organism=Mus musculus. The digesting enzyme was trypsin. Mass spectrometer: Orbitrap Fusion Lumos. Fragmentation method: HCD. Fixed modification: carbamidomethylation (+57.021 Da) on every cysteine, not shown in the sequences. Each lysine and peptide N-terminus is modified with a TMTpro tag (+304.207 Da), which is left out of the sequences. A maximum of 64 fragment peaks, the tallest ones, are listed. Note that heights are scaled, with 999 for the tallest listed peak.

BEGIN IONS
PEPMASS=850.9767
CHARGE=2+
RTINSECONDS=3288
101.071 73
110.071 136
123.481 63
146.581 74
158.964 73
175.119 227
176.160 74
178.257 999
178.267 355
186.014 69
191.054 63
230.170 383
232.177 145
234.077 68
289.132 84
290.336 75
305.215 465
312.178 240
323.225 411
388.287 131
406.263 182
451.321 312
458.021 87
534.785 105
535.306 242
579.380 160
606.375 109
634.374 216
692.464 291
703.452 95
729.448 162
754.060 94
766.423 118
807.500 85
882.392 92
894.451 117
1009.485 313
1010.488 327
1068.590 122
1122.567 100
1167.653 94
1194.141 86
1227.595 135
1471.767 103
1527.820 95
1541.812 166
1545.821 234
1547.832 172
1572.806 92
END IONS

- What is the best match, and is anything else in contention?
  #1 TEVMEDLQK (near certain)

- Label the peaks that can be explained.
  101.071 imm(Q), 305.215 whole tag, 406.263 b1, 451.321 y1, 535.306 b2, 579.380 y2, 606.375 a3, 634.374 b3, 692.464 y3, 894.451 b5, 1009.485 b6, 1010.488 b6 isotope, 1122.567 b7

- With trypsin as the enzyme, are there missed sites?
  Missed sites: 0.

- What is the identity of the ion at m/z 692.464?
  The signal at m/z 692.464 is annotated y3: the last 3 residues (LQK), charge 1+.